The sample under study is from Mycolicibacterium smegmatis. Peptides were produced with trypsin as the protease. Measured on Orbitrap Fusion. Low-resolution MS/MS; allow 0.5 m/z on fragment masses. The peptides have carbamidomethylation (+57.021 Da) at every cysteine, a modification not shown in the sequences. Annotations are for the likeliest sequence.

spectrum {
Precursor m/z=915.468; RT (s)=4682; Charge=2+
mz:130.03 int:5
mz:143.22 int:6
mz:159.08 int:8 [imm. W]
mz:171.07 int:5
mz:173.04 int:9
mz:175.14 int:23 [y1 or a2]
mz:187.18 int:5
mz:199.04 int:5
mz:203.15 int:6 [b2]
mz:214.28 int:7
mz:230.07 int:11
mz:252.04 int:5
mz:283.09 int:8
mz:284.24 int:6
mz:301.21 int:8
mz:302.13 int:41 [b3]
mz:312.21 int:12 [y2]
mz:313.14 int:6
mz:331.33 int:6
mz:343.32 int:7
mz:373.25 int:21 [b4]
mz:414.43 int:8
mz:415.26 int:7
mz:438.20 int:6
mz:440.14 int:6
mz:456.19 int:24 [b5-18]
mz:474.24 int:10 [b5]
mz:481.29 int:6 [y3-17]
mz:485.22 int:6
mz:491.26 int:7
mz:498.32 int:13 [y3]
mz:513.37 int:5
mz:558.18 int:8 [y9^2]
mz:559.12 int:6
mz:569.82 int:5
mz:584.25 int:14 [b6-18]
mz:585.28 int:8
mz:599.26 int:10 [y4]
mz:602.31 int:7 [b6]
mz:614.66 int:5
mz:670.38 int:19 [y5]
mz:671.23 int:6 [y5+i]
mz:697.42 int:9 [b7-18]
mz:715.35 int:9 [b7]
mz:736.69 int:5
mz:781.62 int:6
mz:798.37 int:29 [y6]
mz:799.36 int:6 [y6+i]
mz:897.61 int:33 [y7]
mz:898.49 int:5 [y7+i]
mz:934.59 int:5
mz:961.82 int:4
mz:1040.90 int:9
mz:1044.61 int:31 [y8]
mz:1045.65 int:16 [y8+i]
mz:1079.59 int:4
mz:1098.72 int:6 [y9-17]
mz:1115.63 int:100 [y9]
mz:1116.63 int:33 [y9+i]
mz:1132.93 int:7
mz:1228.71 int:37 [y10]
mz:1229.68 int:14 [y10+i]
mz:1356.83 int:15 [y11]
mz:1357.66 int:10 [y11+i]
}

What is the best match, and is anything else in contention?
SDVATQIAFVQATWHR (0.99)

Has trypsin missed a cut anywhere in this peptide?
Missed cleavages: none.

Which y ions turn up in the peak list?
y2, y3, y4, y5, y6, y7, y8, y9, y10 and y11.